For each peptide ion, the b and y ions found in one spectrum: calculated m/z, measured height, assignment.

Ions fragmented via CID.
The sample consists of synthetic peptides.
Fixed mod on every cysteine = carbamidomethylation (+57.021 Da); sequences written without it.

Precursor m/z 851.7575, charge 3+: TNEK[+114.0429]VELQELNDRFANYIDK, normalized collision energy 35
262.140 , 3 y2
345.140 , 5 b3
362.187 , 1 y6 2+
375.224 , 4 y3
435.721 , 1 y7 2+
464.740 , 1 b7 2+
513.772 , 10 y8 2+
538.287 , 4 y4
571.285 , 5 y9 2+
587.278 , 11 b4
628.307 , 10 y10 2+
652.330 , 5 y5
684.849 , 24 y11 2+
686.347 , 18 b5
706.854 , 2 b11 2+
723.367 , 3 y6
749.370 , 21 y12 2+
764.368 , 2 b12 2+
815.389 , 11 b6
842.418 , 3 b13 2+
870.436 , 31 y7
915.953 , 1 b14 2+
928.473 , 6 b7
934.463 , 100 y15 2+
951.471 , 3 b15 2+
983.997 , 82 y16 2+
1008.493 , 4 b16 2+
1026.537 , 7 y8
1056.532 , 4 b8
1090.024 , 4 b17 2+
1105.066 , 27 y17 2+
1141.564 , 3 y9
1146.566 , 9 b18 2+
1169.587 , 21 y18 2+
1185.575 , 3 b9
1204.080 , 12 b19 2+
1226.609 , 2 y19 2+
1255.607 , 1 y10
1298.659 , 2 b10
1368.691 , 2 y11
1527.729 , 2 b12

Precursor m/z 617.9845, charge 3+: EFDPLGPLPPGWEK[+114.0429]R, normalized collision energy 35
277.118 , 1 b2
366.693 , 1 y4 2+
392.145 , 2 b3
417.257 , 3 y2
443.730 , 6 y6 2+
492.257 , 100 y7 2+
546.299 , 2 y3
548.799 , 4 y8 2+
597.325 , 49 y9 2+
602.282 , 2 b5
625.836 , 33 y10 2+
659.304 , 1 b6
682.378 , 7 y11 2+
730.904 , 37 y12 2+
788.418 , 22 y13 2+
789.400 , 5 y5
869.440 , 5 b8
886.453 , 5 y6
983.506 , 6 y7

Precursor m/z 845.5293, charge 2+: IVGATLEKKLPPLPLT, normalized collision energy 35
270.181 , 1 b3
330.202 , 11 y3
341.218 , 1 b4
442.266 , 2 b5
443.286 , 2 y4
527.337 , 1 b10 2+
540.339 , 3 y5
555.350 , 3 b6
575.863 , 4 b11 2+
624.900 , 3 y11 2+
637.392 , 100 y6
675.424 , 2 y12 2+
680.932 , 11 b13 2+
684.393 , 5 b7
710.942 , 2 y13 2+
729.458 , 9 b14 2+
739.453 , 19 y14 2+
750.476 , 7 y7
786.000 , 27 b15 2+
788.987 , 4 y15 2+
812.488 , 4 b8
878.571 , 15 y8
940.583 , 15 b9
1006.666 , 18 y9
1053.667 , 84 b10
1135.708 , 12 y10
1150.719 , 5 b11
1247.772 , 2 b12
1248.793 , 8 y11
1349.840 , 5 y12
1360.856 , 29 b13
1477.899 , 2 y14

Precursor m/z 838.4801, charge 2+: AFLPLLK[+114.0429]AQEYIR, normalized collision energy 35
288.203 , 1 y2
332.197 , 1 b3
451.266 , 5 y3
542.334 , 3 b5
567.817 , 3 y8 2+
580.309 , 5 y4
655.418 , 5 b6
672.885 , 100 y10 2+
708.367 , 7 y5
729.427 , 11 y11 2+
779.405 , 14 y6
897.556 , 5 b7
968.593 , 3 b8
1021.543 , 12 y7
1096.651 , 2 b9
1134.627 , 5 y8
1225.694 , 2 b10
1247.711 , 1 y9
1344.763 , 10 y10
1501.841 , 2 b12

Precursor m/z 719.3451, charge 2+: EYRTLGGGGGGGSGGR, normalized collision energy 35
449.214 , 3 b3
490.237 , 1 y6
547.258 , 2 y7
573.292 , 3 y14 2+
604.280 , 2 y8
654.824 , 100 y15 2+
661.301 , 3 y9
663.346 , 2 b5
775.344 , 13 y11
777.389 , 1 b7
888.428 , 6 y12
891.432 , 1 b9
948.453 , 1 b10
989.476 , 10 y13
1062.496 , 2 b12
1149.528 , 1 b13
1263.571 , 3 b15

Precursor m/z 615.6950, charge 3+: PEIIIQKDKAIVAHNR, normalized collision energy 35
227.103 , 22 b2
249.133 , 1 y4 2+
289.162 , 3 y2
298.667 , 2 y5 2+
340.187 , 22 b3
355.209 , 4 y6 2+
390.727 , 4 y7 2+
411.758 , 2 b7 2+
426.221 , 18 y3
453.271 , 13 b4
454.775 , 12 y8 2+
469.271 , 2 b8 2+
497.258 , 31 y4
512.288 , 7 y9 2+
533.319 , 59 b9 2+
566.355 , 9 b5
568.837 , 14 b10 2+
576.336 , 10 y10 2+
596.326 , 44 y5
625.379 , 10 b11 2+
640.365 , 12 y11 2+
674.914 , 18 b12 2+
694.413 , 6 b6
696.907 , 49 y12 2+
709.410 , 24 y6
710.432 , 20 b13 2+
753.449 , 58 y13 2+
778.962 , 9 b14 2+
780.448 , 25 y7
809.991 , 100 y14 2+
822.508 , 5 b7
835.983 , 6 b15 2+
874.513 , 23 y15 2+
908.542 , 4 y8
937.535 , 6 b8
1023.569 , 7 y9
1065.630 , 3 b9
1136.667 , 1 b10
1151.664 , 1 y10

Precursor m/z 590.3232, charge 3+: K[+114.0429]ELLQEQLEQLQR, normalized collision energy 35
175.119 , 7 y1
272.664 , 2 y4 2+
299.682 , 1 b4 2+
303.178 , 36 y2
337.185 , 6 y5 2+
363.711 , 7 b5 2+
372.188 , 7 b2
393.727 , 12 y6 2+
416.262 , 40 y3
428.232 , 11 b6 2+
457.756 , 12 y7 2+
485.272 , 15 b3
492.261 , 57 b7 2+
522.278 , 12 y8 2+
544.320 , 56 y4
548.803 , 79 b8 2+
598.356 , 15 b4
613.325 , 34 b9 2+
642.849 , 6 y10 2+
673.363 , 100 y5
677.354 , 29 b10 2+
699.391 , 8 y11 2+
726.414 , 35 b5
733.896 , 65 b11 2+
786.447 , 37 y6
797.925 , 28 b12 2+
855.457 , 15 b6
914.505 , 6 y7
983.516 , 15 b7
1043.548 , 3 y8
1096.600 , 8 b8
1225.642 , 2 b9